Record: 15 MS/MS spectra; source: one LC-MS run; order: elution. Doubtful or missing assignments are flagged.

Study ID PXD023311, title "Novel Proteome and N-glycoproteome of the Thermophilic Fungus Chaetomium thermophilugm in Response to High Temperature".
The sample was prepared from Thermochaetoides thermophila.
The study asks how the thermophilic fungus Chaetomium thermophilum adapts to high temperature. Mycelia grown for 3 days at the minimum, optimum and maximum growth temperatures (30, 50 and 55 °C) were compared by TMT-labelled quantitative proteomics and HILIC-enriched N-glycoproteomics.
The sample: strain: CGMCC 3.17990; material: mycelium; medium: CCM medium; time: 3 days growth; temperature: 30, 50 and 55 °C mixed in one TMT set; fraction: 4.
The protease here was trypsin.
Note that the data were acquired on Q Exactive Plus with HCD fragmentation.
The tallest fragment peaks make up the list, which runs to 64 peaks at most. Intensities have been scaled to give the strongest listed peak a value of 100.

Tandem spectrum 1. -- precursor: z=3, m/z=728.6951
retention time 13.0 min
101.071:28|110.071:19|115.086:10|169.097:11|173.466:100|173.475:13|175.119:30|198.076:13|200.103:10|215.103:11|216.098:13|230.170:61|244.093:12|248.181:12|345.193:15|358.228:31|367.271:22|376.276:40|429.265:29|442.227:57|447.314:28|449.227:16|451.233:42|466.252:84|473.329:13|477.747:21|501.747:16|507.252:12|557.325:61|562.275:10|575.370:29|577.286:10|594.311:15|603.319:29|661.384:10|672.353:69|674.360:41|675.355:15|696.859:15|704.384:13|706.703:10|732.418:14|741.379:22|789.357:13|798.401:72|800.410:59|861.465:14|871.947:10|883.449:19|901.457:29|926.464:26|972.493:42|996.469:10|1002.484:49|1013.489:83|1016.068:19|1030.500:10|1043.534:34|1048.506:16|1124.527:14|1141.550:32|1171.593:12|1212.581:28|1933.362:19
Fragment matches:
101.071 → imm Q
110.071 → imm H
175.119 → y1
200.103 → internal AQ
216.098 → internal QS
230.170 → cleaved tag
244.093 → internal QD
358.228 → b1
429.265 → b2
449.227 → y4-NH3
466.252 → y4
507.252 → y9²⁺
557.325 → b3
562.275 → y10-H2O²⁺
577.286 → y5-NH3
594.311 → y5
672.353 → b4
741.379 → y6
798.401 → y7
800.410 → b5
883.449 → b6-H2O
901.457 → b6
926.464 → y8
972.493 → b7
996.469 → y9-NH3
1013.489 → y9
1043.534 → b8
1124.527 → y10-NH3
1141.550 → y10
1171.593 → b9
1212.581 → y11
Top hit: [+229.1629]-QAQDQTAAQSQGFQPGHR - 99%

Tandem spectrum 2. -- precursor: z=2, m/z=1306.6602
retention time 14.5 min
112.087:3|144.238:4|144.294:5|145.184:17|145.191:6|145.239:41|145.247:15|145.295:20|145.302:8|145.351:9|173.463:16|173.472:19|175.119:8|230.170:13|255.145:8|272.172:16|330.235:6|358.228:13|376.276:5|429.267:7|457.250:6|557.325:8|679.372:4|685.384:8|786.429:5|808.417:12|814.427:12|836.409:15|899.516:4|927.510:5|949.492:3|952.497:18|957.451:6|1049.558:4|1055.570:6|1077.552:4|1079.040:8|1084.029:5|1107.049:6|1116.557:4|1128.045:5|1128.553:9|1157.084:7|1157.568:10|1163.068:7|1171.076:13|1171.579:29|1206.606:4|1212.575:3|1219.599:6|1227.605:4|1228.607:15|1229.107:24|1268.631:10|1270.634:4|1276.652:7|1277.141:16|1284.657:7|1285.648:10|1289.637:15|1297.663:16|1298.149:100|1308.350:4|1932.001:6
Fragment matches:
112.087 → imm R-NH3
175.119 → y1
230.170 → cleaved tag
255.145 → y2-NH3
272.172 → y2
330.235 → a1
358.228 → b1
429.267 → b2
457.250 → y4
557.325 → b3
685.384 → b4
808.417 → a5
836.409 → b5
949.492 → b6
952.497 → y9
1049.558 → a7
1077.552 → b7
1128.045 → y20²⁺
1128.553 → y20²⁺+i
1297.663 → p-H2O²⁺
1298.149 → p-NH3²⁺
Top hit: [+229.1629]-QAQQELQQQQAQPAAQQGQPR with a sodium ion in place of a proton (+21.982 Da); the site is not settled - 90%

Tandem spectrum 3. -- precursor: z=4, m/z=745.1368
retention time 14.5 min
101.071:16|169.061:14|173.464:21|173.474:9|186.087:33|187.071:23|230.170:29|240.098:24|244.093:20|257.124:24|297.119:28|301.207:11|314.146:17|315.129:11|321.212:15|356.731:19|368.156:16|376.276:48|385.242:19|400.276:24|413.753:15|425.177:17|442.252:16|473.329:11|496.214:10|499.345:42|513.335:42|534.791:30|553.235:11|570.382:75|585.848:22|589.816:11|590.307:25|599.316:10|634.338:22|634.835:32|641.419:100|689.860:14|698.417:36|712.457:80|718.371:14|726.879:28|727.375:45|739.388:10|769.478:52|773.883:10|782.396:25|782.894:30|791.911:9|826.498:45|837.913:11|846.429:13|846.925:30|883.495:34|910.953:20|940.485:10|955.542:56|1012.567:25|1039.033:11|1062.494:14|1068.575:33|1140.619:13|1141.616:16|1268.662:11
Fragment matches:
101.071 → imm Q
169.061 → internal GE-H2O
186.087 → internal GQ
187.071 → internal GE
230.170 → cleaved tag
244.093 → internal GGE
257.124 → internal QQ
297.119 → internal EGQ-H2O
301.207 → b1
314.146 → internal GQQ
315.129 → internal EGQ
376.276 → y1
400.276 → b2
442.252 → y6²⁺
499.345 → b3
513.335 → y2
534.791 → y8²⁺
570.382 → b4
590.307 → y9-NH3²⁺
634.338 → y10²⁺
634.835 → y10²⁺+i
641.419 → b5
689.860 → y11-NH3²⁺
698.417 → y4
712.457 → b6
718.371 → y12-NH3²⁺
726.879 → y12²⁺
727.375 → y12²⁺+i
769.478 → b7
782.894 → y13-NH3²⁺
826.498 → b8
883.495 → y6
910.953 → y15-NH3²⁺
955.542 → b9
1012.567 → b10
1068.575 → y8
1140.619 → b11
1141.616 → b11+i
Top hit: [+229.1629]-AVVAAAGGEGQQQQ[+0.9840]GQAQGQGQGQHK[+229.1629] - 25%; [+229.1629]-AVVAAAGGEGQQQQGQAQ[+0.9840]GQGQGQHK[+229.1629] - 25%; [+229.1629]-AVVAAAGGEGQQQ[+0.9840]QGQAQGQGQGQHK[+229.1629] - 20%; [+229.1629]-AVVAAAGGEGQQQQGQAQGQGQGQHK[+229.1629] selected as M+1 - 15%; anything else - 15%

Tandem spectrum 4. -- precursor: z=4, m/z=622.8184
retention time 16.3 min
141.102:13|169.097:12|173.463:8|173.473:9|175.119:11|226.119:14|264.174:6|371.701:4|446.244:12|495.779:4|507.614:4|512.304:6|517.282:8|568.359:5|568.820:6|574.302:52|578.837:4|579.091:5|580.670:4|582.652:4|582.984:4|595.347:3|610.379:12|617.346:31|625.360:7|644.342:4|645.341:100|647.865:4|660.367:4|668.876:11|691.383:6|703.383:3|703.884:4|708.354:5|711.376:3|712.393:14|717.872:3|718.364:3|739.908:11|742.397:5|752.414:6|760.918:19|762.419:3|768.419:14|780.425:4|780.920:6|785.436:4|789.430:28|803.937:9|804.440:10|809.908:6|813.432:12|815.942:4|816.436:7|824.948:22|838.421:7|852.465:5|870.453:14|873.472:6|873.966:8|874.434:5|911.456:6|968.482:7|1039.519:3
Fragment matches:
141.102 → internal AP-CO
169.097 → internal AP
175.119 → y1
226.119 → internal GAP
264.174 → y4²⁺
446.244 → b2
517.282 → b3
568.820 → y10-H3PO4²⁺
574.302 → b4
610.379 → y5-H3PO4
617.346 → a5
625.360 → y11-H3PO4²⁺
645.341 → b5
668.876 → y12-H3PO4²⁺
708.354 → y5
712.393 → y13-H3PO4²⁺
717.872 → y12²⁺
742.397 → b6
760.918 → y14-H3PO4²⁺
785.436 → a7
789.430 → y15-H3PO4²⁺
809.908 → y14²⁺
813.432 → b7
824.948 → y16-H3PO4²⁺
838.421 → y15²⁺
870.453 → b8
873.472 → y17-H3PO4²⁺
Top hit: [+229.1629]-TDAGAPAGPSSLSARPDT[+79.9663]PVRR - 95%

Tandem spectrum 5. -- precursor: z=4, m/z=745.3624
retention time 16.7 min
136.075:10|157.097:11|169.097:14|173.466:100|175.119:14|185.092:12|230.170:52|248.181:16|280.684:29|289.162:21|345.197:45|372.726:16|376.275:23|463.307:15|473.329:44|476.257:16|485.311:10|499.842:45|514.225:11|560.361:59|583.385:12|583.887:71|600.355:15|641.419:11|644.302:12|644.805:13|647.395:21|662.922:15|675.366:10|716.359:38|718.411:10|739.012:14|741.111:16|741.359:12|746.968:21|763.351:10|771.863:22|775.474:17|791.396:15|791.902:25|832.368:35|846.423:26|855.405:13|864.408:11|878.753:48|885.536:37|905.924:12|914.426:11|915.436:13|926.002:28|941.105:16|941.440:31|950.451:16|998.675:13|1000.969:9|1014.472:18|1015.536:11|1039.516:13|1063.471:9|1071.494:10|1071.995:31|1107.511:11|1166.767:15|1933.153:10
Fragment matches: no assignments
Top hit: unassigned

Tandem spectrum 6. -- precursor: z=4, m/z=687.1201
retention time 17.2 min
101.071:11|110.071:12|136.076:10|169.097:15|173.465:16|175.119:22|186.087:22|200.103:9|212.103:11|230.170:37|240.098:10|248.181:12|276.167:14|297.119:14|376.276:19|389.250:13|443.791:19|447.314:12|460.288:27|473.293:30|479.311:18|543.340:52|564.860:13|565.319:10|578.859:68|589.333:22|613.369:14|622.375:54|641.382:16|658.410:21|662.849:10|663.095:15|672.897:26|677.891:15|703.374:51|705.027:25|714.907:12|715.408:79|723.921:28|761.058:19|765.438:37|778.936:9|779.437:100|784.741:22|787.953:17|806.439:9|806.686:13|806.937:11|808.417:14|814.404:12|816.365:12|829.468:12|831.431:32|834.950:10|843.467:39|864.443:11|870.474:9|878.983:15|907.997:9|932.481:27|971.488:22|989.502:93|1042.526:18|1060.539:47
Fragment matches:
101.071 → imm Q
175.119 → y1
186.087 → internal GQ
200.103 → internal AQ
230.170 → cleaved tag
276.167 → y2
389.250 → y3
443.791 → b3²⁺
460.288 → y4
479.311 → b4²⁺
543.340 → b5²⁺
578.859 → b6²⁺
589.333 → y5
613.369 → b7-H2O²⁺
622.375 → b7²⁺
677.891 → b8-H2O²⁺
703.374 → y6
715.408 → b9²⁺
779.437 → b10²⁺
814.404 → y7-NH3
831.431 → y7
834.950 → b11-NH3²⁺
843.467 → b11²⁺
870.474 → b12-NH3²⁺
878.983 → b12²⁺
932.481 → y8
971.488 → y9-H2O
989.502 → y9
1042.526 → y10-H2O
1060.539 → y10
Top hit: [+229.1629]-E[+57.0215]LK[+229.1629]AQASEGQQAGTQNEALTR - 75%; anything else - 25%

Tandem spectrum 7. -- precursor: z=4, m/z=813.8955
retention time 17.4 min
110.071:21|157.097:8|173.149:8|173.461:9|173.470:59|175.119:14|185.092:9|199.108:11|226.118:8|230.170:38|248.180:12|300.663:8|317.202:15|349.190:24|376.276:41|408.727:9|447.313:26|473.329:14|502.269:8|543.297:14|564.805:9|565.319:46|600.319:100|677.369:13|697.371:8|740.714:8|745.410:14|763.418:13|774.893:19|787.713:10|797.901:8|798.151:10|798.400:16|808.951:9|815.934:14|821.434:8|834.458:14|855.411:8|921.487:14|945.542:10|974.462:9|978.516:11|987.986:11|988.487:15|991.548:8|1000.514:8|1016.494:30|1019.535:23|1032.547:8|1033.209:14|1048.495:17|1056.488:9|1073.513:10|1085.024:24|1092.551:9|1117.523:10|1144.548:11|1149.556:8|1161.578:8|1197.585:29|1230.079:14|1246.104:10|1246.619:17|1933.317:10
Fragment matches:
110.071 → imm H
175.119 → y1
230.170 → cleaved tag
317.202 → b1
349.190 → internal GPPP
543.297 → b3
600.319 → b4
697.371 → b5
798.400 → y8
855.411 → y9
987.986 → b17-NH3²⁺
988.487 → b17-NH3²⁺+i
1016.494 → b18-NH3²⁺
1019.535 → b8
1048.495 → y22²⁺
1056.488 → y12
Top hit: [+229.1629]-SPEGPPPQHGPM[+15.9949]RPPPSGFGGSGPGPMGPSR selected as M+1 - 85%; anything else - 15%

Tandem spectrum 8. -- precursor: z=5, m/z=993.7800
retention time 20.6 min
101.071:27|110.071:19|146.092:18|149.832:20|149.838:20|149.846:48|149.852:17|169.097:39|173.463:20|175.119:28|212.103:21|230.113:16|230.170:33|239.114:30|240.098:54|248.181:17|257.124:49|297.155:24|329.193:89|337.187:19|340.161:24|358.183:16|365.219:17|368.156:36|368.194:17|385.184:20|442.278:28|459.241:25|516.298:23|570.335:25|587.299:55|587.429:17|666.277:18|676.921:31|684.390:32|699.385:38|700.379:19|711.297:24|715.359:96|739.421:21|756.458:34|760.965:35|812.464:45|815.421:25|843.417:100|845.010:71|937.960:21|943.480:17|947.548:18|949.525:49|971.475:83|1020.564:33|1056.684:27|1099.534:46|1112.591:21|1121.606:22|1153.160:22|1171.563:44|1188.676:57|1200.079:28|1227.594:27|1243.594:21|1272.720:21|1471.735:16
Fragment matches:
101.071 → imm Q
230.170 → cleaved tag
587.429 → b1
676.921 → y8²⁺
756.458 → b7²⁺
760.965 → y10²⁺
845.010 → y12²⁺
947.548 → b11²⁺
1056.684 → y5
1153.160 → b16²⁺
1188.676 → b17²⁺
1272.720 → b19²⁺
Top hit: [+229.1629]-K[+229.1629]PEEPK[+229.1629]DPSPTPAATAAPAPAQAPAPVPAPAPAQPEK[+229.1629]PK[+229.1629] selected as M+1 - 85%; anything else - 15%

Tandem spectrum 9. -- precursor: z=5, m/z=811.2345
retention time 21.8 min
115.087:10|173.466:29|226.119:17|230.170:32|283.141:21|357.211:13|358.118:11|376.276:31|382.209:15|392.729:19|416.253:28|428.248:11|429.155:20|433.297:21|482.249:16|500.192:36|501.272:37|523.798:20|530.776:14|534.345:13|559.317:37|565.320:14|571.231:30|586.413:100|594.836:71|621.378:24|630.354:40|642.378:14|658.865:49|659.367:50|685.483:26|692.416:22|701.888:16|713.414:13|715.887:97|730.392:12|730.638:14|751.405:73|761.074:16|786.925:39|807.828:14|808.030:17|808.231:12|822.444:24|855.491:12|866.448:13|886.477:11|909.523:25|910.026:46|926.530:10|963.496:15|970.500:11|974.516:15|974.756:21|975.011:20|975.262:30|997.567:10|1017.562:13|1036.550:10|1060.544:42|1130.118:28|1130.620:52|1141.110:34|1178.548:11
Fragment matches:
226.119 → internal QP
230.170 → cleaved tag
376.276 → y1
416.253 → b3²⁺
433.297 → y2
523.798 → b6²⁺
534.345 → y3
559.317 → b7²⁺
594.836 → b8²⁺
621.378 → y4
630.354 → b9²⁺
658.865 → b10²⁺
659.367 → b10²⁺+i
692.416 → y5
715.887 → b11²⁺
751.405 → b12²⁺
761.074 → y17³⁺
786.925 → b13²⁺
807.828 → p-NH3⁵⁺
808.030 → p-NH3⁵⁺+i
808.231 → p-NH3⁵⁺+2i
822.444 → b14²⁺
886.477 → b15²⁺
909.523 → y13²⁺
910.026 → y13²⁺+i
1036.550 → y8
1141.110 → y17²⁺
Top hit: [+229.1629]-K[+229.1629]EDSGAAAAGNAAAQPQSEPLK[+229.1629]DVTNEASTGK[+229.1629] with a sodium ion in place of a proton (+21.982 Da) (unlocalised) - 90%

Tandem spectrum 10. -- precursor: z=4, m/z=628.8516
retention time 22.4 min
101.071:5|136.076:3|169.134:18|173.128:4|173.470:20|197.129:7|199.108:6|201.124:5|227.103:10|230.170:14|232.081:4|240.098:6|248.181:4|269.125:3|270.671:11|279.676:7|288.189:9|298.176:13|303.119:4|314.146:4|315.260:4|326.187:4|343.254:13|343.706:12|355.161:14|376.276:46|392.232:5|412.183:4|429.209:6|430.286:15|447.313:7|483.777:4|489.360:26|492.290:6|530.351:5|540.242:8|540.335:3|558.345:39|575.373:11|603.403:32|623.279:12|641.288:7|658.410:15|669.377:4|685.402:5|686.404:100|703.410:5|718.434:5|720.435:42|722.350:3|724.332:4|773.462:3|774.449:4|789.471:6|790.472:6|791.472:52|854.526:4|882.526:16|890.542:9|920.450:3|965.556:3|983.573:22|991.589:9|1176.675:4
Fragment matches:
101.071 → imm Q
169.134 → internal PV-CO
173.128 → internal VT-CO
197.129 → internal PV
199.108 → internal TP
201.124 → internal VT
227.103 → internal PE
230.170 → cleaved tag
298.176 → internal PVT
314.146 → internal QGQ
315.260 → a1
343.254 → b1
355.161 → internal PEQ
376.276 → y1
412.183 → internal PEQG
430.286 → b2
489.360 → y2
530.351 → a3
540.242 → internal PEQGQ
540.335 → b3-H2O
558.345 → b3
603.403 → y3
641.288 → internal PEQGQT
658.410 → a4
669.377 → b4-NH3
686.404 → b4
718.434 → y4
789.471 → y5
790.472 → y5+i
854.526 → a6
882.526 → b6
965.556 → b7-H2O
983.573 → b7
Top hit: [+229.1629]-ISQQPVTPEQGQTVAN[+0.9840]NIK[+229.1629] selected as M+1 - 85%; anything else - 15%

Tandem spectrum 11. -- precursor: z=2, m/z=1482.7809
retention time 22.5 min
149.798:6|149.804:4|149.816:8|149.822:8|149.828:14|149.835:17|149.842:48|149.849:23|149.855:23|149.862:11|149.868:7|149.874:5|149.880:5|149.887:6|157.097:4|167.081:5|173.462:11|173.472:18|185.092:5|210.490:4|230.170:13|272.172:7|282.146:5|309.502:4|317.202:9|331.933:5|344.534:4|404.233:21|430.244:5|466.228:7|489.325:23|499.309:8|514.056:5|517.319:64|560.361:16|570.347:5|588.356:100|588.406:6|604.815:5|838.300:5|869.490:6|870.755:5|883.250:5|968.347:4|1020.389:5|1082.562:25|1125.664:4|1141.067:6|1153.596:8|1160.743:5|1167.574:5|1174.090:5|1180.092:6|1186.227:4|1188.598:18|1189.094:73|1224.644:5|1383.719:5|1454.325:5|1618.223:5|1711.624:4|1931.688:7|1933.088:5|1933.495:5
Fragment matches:
230.170 → cleaved tag
272.172 → y2
282.146 → internal PPS
317.202 → b1
404.233 → b2
430.244 → y4
466.228 → internal PPSPS
489.325 → a3
499.309 → b3-H2O
517.319 → b3
560.361 → a4
570.347 → b4-H2O
588.356 → b4
869.490 → b7
1082.562 → y12
1153.596 → y13
1180.092 → y27-NH3²⁺
1188.598 → y27²⁺
1189.094 → y27²⁺+i
1224.644 → y14
Top hit: [+229.1629]-SSLAPPSPSPSVGSTASAAPGGGPTSVGTPR selected as M+1 - 90%

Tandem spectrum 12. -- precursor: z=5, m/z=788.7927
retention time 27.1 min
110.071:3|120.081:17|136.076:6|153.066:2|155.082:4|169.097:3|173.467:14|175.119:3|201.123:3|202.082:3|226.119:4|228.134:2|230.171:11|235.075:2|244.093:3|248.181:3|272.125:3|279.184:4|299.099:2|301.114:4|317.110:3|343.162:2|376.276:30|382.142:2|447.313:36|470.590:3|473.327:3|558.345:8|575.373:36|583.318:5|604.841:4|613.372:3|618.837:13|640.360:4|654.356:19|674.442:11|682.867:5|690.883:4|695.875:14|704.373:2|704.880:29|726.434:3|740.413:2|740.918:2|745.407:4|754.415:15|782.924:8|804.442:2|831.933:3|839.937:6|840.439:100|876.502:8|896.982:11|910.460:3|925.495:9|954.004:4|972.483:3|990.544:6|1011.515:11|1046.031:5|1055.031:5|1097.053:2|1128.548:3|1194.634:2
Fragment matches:
120.081 → imm F
155.082 → internal GP
201.123 → internal TV
202.082 → internal NS
226.119 → internal PQ
228.134 → internal VQ
230.171 → cleaved tag
235.075 → internal SM[+15.9949]
244.093 → internal DQ
272.125 → internal VGD
299.099 → internal NSD-H2O
301.114 → internal DQG
317.110 → internal NSD
343.162 → internal VDQ
376.276 → y1
382.142 → internal SM[+15.9949]F
447.313 → y2
558.345 → y3-NH3
575.373 → y3
583.318 → b10²⁺
618.837 → b11²⁺
654.356 → b12²⁺
674.442 → y4
695.875 → b13-H2O²⁺
704.880 → b13²⁺
745.407 → b14-H2O²⁺
754.415 → b14²⁺
782.924 → b15²⁺
831.933 → b16-NH3²⁺
840.439 → b16²⁺
876.502 → y6
896.982 → b17²⁺
925.495 → b18²⁺
954.004 → b19²⁺
990.544 → y7
1011.515 → b20²⁺
1046.031 → b21-H2O²⁺
1055.031 → b21²⁺
1128.548 → b22²⁺
1194.634 → y9
Top hit: [+229.1629]-GGPQRPGQTGAATVGDIGGDSM[+15.9949]FVDQGFNSDVQAK[+229.1629] selected as M+1 - 95%

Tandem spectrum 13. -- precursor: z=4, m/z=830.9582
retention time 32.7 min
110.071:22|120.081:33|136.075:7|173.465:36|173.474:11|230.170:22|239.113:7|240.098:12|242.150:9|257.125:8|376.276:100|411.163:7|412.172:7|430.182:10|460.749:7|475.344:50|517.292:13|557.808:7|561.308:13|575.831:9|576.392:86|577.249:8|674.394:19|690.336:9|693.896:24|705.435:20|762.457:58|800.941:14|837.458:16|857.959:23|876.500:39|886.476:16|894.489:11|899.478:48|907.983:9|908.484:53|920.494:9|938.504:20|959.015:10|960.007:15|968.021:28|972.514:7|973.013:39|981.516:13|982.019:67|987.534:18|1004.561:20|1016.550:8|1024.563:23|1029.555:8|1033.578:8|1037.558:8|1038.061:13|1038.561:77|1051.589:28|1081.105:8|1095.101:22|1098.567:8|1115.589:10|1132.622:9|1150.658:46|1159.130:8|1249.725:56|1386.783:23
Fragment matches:
110.071 → imm H
120.081 → imm F
136.075 → imm Y
230.170 → cleaved tag
242.150 → internal IQ
257.125 → internal QQ
376.276 → y1
475.344 → y2
557.808 → y8-H2O²⁺
561.308 → b3
576.392 → y3
674.394 → b4
693.896 → b10²⁺
705.435 → y4
762.457 → y5
837.458 → b5
876.500 → y6
920.494 → b6-H2O
938.504 → b6
987.534 → y7-NH3
1004.561 → y7
1033.578 → b7-H2O
1037.558 → b16²⁺
1038.061 → b16²⁺+i
1038.561 → b16²⁺+2i
1051.589 → b7
1115.589 → y8-NH3
1132.622 → y8
1150.658 → b8
1249.725 → b9
1386.783 → b10
Top hit: [+229.1629]-TTELYTLVVHPNN[+0.9840]TFLIQQNGETVK[+229.1629] selected as M+2 - 45%; [+229.1629]-TTELYTLVVHPN[+0.9840]NTFLIQQNGETVK[+229.1629] selected as M+2 - 35%; [+229.1629]-TTELYTLVVHPNNTFLIQQNGETVK[+229.1629] selected as M+3 - 5%

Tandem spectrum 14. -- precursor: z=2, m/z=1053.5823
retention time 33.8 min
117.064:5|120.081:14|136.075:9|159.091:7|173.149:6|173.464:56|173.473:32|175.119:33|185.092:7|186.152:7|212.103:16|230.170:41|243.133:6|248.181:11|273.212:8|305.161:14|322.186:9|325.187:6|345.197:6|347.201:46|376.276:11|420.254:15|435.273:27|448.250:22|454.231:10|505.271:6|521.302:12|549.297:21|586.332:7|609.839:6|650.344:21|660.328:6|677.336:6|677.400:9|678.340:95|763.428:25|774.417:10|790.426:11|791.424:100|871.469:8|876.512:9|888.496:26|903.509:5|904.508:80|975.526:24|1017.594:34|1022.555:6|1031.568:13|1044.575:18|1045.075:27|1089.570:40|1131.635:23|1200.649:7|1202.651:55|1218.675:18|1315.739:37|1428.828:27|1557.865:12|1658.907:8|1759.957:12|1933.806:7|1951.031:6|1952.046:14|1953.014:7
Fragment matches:
120.081 → imm F
175.119 → y1
230.170 → cleaved tag
305.161 → y2-NH3
322.186 → y2
325.187 → internal PNI
345.197 → b1
435.273 → y3
454.231 → internal PNIE
677.400 → y5
774.417 → y6-NH3
871.469 → y7-NH3
888.496 → y7
975.526 → y8
1089.570 → y9
1202.651 → y10
1315.739 → y11
1428.828 → y12
1557.865 → y13
1658.907 → y14
1759.957 → y15
Top hit: [+229.1629]-N[+0.9840]TTELILNSPNIEIFR selected as M+2 - 90%

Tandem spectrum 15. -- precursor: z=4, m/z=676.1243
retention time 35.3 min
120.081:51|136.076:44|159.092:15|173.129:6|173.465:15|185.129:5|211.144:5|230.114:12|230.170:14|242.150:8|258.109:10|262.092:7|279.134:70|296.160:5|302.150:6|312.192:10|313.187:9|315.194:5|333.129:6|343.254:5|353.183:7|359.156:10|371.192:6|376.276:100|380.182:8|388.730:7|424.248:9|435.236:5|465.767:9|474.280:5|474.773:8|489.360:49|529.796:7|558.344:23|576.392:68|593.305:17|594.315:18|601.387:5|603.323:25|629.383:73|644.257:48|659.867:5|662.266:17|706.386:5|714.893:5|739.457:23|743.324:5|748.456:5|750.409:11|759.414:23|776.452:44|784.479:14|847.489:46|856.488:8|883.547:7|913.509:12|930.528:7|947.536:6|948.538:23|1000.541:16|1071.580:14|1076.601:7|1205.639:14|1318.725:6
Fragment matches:
120.081 → imm F
136.076 → imm Y
185.129 → internal AL
230.114 → internal TQ
230.170 → cleaved tag
242.150 → internal LQ
258.109 → internal QE
313.187 → internal LQA
343.254 → b1
353.183 → internal QEL-H2O
359.156 → internal TQE
371.192 → internal QEL
376.276 → y1
489.360 → y2
558.344 → b3
576.392 → y3
601.387 → a4
629.383 → b4
739.457 → y4
748.456 → a5
776.452 → b5
847.489 → b6
930.528 → b7-H2O
948.538 → b7
1071.580 → y18²⁺
1076.601 → b8
1205.639 → b9
1318.725 → b10
Top hit: [+229.1629]-ISQAFATQELQALASGN[+0.9840]YSIK[+229.1629] selected as M+2 - 60%; [+229.1629]-ISQAFATQELQALASGNYSIK[+229.1629] selected as M+3 - 30%